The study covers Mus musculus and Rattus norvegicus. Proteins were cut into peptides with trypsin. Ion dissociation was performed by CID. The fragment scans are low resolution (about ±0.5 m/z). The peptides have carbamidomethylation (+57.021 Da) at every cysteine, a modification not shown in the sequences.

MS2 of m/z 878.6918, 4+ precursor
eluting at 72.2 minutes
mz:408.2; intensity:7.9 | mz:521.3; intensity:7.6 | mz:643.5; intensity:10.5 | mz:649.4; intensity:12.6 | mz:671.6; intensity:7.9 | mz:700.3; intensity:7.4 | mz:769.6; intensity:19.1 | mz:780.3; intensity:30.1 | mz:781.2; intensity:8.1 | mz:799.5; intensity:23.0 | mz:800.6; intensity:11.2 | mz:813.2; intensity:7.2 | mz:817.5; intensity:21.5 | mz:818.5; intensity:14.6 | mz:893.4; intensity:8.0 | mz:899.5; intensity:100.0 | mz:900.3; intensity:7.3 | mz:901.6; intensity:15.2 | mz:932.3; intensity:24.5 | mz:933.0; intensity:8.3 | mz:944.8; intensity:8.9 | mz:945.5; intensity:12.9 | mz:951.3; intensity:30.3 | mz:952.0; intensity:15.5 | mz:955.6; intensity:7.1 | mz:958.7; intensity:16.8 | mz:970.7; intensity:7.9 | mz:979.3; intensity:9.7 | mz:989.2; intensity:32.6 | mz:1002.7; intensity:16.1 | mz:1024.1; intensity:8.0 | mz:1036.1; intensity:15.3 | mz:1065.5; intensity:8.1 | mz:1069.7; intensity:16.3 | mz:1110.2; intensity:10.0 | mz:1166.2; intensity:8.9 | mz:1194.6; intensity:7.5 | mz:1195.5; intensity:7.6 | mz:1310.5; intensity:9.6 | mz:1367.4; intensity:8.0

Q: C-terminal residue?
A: That is lysine (K).

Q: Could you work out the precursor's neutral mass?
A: 3510.738 Da, which is the difference m/z − 1.00728 multiplied by 4.

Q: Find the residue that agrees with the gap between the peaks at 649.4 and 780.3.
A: With a residue mass of 131.0, methionine (M) matches the gap of 130.9.

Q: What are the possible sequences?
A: AYLTVLGVPEKPQISGFSSPVM(ox)EGDLMQLTCK, confident

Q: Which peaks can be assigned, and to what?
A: 408.2: y3; 521.3: y4; 643.5: b6-H2O; 649.4: y5; 671.6: y11(2+); 700.3: b7-H2O; 769.6: y13(2+); 780.3: y6; 781.2: y6 isotope; 813.2: y14(2+); 817.5: b8; 818.5: b8 isotope; 893.4: y7; 899.5: y24(3+); 932.3: y25(3+); 944.8: b18(2+); 951.3: y26(3+); 958.7: y17(2+); 979.3: b19-H2O(2+); 989.2: y27(3+); 1065.5: y9; 1194.6: y10; 1310.5: b25(2+)

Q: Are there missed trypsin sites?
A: Count: 0.

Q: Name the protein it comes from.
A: Cell adhesion molecule 2 (Cadm2, Q8BLQ9, Mus musculus), residues 116 to 147; the same sequence is also encoded elsewhere (other genes: 1).